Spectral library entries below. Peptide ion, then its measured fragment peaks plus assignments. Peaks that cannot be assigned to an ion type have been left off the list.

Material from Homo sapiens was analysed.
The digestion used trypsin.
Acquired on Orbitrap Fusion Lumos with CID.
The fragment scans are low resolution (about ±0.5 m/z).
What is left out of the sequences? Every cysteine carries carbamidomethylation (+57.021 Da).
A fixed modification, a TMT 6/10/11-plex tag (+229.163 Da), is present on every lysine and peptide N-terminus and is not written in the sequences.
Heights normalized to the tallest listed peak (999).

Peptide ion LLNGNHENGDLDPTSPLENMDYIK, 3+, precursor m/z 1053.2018
pic 376.32 / 80 y1
pic 647.52 / 217 b10++
pic 652.37 / 107 y3
pic 676.54 / 117 y9++
pic 703.97 / 125 b11++
pic 720.07 / 51 y10++
pic 741.33 / 53 b5
pic 761.63 / 999 b12++
pic 767.38 / 143 y4
pic 819.20 / 381 y12++
pic 851.55 / 131 b14-H2O++
pic 878.27 / 66 b6
pic 895.06 / 163 b15-H2O++
pic 904.26 / 100 b15++
pic 1007.47 / 60 b7
pic 1009.17 / 109 b17++
pic 1012.51 / 140 y6
pic 1013.60 / 81 y6 13C
pic 1130.90 / 119 b19++
pic 1141.52 / 84 y7
pic 1196.54 / 67 b20++
pic 1253.86 / 146 b21++
pic 1335.54 / 121 b22++
pic 1351.64 / 291 y9
pic 1352.62 / 292 y9 13C
pic 1392.00 / 92 b23++
pic 1438.68 / 82 y10
pic 1439.62 / 75 y10 13C
pic 1521.66 / 343 b12
pic 1522.66 / 302 b12 13C
pic 1636.73 / 253 y12
pic 1637.73 / 316 y12 13C
Confidence: very strong, 99%

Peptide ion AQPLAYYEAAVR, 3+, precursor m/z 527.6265
pic 175.12 / 78 y1
pic 274.23 / 277 y2
pic 345.26 / 309 y3
pic 354.79 / 243 y6++
pic 416.30 / 475 y4
pic 417.31 / 45 y4 13C
pic 427.31 / 48 y7-H2O++
pic 429.30 / 522 b2
pic 436.30 / 643 y7++
pic 437.34 / 738 b6++
pic 471.75 / 209 y8++
pic 509.95 / 47 b7-H2O++
pic 518.87 / 556 b7++
pic 521.74 / 47 precursor-H2O+++
pic 545.33 / 783 y5
pic 546.34 / 104 y5 13C
pic 583.40 / 376 b8++
pic 618.91 / 670 b9++
pic 639.40 / 300 b4
pic 654.47 / 793 b10++
pic 703.99 / 479 b11++
pic 708.40 / 827 y6
pic 709.36 / 174 y6 13C
pic 710.45 / 999 b5
pic 711.40 / 117 b5 13C
pic 871.44 / 515 y7
pic 872.44 / 92 y7 13C
pic 873.50 / 615 b6
pic 874.45 / 96 b6 13C
pic 942.47 / 484 y8
pic 943.47 / 93 y8 13C
Confidence: very strong, 99%

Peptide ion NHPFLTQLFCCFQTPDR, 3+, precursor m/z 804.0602
pic 363.35 / 97 b4++
pic 387.22 / 279 y3
pic 419.92 / 142 b5++
pic 481.29 / 229 b2
pic 488.29 / 325 y4
pic 489.26 / 84 y4 13C
pic 534.54 / 547 b7++
pic 591.10 / 910 b8++
pic 616.28 / 195 y5
pic 664.23 / 122 b9++ or y10-NH3++
pic 744.73 / 239 b10++
pic 763.40 / 128 y6
pic 838.54 / 84 b5
pic 898.35 / 205 b12++
pic 923.39 / 174 y7
pic 924.38 / 121 y7 13C
pic 962.41 / 999 b13++
pic 965.93 / 159 y15++
pic 1012.40 / 84 b14++
pic 1083.39 / 298 y8
pic 1230.48 / 300 y9
pic 1343.53 / 78 y10
Confidence: very strong, 99%

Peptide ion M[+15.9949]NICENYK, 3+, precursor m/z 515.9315
pic 376.24 / 774 y1
pic 382.98 / 330 b4++
pic 447.48 / 218 b5++
pic 491.28 / 125 b2
pic 504.53 / 571 b6++
pic 539.31 / 207 y2
pic 586.13 / 999 b7++
pic 604.31 / 338 b3
pic 653.39 / 118 y3
pic 764.36 / 149 b4
Confidence: very strong, 99%